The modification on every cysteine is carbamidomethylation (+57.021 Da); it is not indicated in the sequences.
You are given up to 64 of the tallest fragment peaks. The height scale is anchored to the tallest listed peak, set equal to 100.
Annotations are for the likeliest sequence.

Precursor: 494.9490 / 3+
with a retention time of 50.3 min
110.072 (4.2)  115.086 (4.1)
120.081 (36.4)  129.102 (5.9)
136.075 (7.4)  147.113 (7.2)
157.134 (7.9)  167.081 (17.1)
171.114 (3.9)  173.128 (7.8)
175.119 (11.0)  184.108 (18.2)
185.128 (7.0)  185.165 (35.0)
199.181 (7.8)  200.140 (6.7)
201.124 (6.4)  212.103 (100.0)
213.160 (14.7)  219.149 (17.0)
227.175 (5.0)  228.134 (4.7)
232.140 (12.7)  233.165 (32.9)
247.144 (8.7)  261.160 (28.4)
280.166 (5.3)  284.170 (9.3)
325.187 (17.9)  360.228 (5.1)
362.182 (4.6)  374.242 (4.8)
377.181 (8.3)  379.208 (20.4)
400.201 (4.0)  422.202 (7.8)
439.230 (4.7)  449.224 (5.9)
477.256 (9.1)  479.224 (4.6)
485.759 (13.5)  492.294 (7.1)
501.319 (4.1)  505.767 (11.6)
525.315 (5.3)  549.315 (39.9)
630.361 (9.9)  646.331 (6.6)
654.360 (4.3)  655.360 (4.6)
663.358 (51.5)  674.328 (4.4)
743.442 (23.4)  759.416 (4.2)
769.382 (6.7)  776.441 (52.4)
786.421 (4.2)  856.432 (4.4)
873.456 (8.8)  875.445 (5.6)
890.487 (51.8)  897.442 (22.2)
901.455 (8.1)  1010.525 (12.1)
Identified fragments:
m/z 110.072: immonium H
m/z 120.081: immonium F
m/z 129.102: y1-H2O
m/z 147.113: y1
m/z 185.165: a2
m/z 213.160: b2
m/z 284.170: y2
m/z 360.228: b3
m/z 374.242: internal LFL
m/z 379.208: internal GAIH
m/z 449.224: y9²⁺
m/z 505.767: y10²⁺
m/z 525.315: y5
m/z 654.360: y6
m/z 769.382: y7
m/z 897.442: y9
m/z 1010.525: y10
Matches:
* VLFLLGADEGAIHK: secure, 99%
Formula: C69H111N17O19; Explained intensity: 24%; Bonds covered: 9 of 13; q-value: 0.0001; Protein match: NADH-ubiquinone oxidoreductase 75 kDa subunit, mitochondrial (PSYICH_LOCUS8781, A0A9P0D0V9)

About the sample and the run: Taxon: Psylliodes chrysocephalus. Sample details: material: whole body, adult females (pool of 4). Peptides were produced with trypsin as the protease. MS2 spectra: HCD, acquired on Q Exactive.